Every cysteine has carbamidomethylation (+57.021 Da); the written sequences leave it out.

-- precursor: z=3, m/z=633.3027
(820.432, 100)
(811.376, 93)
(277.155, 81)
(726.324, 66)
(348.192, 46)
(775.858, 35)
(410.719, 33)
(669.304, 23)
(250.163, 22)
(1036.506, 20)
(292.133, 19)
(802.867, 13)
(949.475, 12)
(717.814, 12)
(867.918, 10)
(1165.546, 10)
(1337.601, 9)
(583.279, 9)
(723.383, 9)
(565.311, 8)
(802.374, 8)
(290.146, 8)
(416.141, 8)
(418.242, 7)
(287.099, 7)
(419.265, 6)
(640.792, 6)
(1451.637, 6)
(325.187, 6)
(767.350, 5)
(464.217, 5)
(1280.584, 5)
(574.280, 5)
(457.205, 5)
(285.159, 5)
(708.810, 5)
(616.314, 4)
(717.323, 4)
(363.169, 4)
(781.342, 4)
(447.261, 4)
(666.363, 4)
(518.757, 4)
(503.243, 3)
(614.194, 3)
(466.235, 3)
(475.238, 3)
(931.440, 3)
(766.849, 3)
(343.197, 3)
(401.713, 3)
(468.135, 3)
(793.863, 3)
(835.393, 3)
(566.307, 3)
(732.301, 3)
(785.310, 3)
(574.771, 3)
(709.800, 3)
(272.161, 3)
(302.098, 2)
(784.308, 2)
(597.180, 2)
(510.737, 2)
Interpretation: YLAVNGDESEPGTFKDR
How sure: 99%
PTMs: none
Theoretical neutral mass: 1896.8854 Da
Error: +0.5 ppm
Matched intensity: 85%
Bond coverage: 15 of 16
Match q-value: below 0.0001
Protein: NADH-quinone oxidoreductase subunit F (MXAN_1085, Q1DDC8)
Neutral mass: 1896.886 Da
Order not shown by the fragments: D16-R17
Annotated peaks: y2 290.146, y3 418.242, y4 565.311, y5 666.363, y6 723.383, y7 820.432, y7^2+ 410.719, y8 949.475, y8^2+ 475.238, y9 1036.506, y9^2+ 518.757, y10 1165.546, y10^2+ 583.279, y11 1280.584, y11^2+ 640.792, y12 1337.601, y12^2+ 669.304, y13 1451.637, y13^2+ 726.324, y14^2+ 775.858, y15^2+ 811.376, y16^2+ 867.918, b2 277.155, b3 348.192, b4 447.261, y7-H2O^2+ 401.713, y8-H2O^2+ 466.235, y10-NH3^2+ 574.771, y13-H2O^2+ 717.323, y13-NH3^2+ 717.814, y14-H2O^2+ 766.849, y14-NH3^2+ 767.350, y15-H2O^2+ 802.374, y15-NH3^2+ 802.867, a4 419.265, AVN internal 285.159, NGD internal 287.099, GDE internal 302.098, NGDE internal 416.141

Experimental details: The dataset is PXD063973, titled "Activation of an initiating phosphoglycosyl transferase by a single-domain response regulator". The origin of the sample is Myxococcus xanthus DK 1622. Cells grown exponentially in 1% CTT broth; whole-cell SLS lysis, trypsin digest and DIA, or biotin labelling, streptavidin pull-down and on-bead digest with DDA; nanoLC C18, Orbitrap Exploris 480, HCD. Recorded for this sample: strain: DK1622 background; material: cells. Proteins were subjected to digestion with trypsin. The mass spectrometer used was Orbitrap Exploris 480, with HCD as the fragmentation method.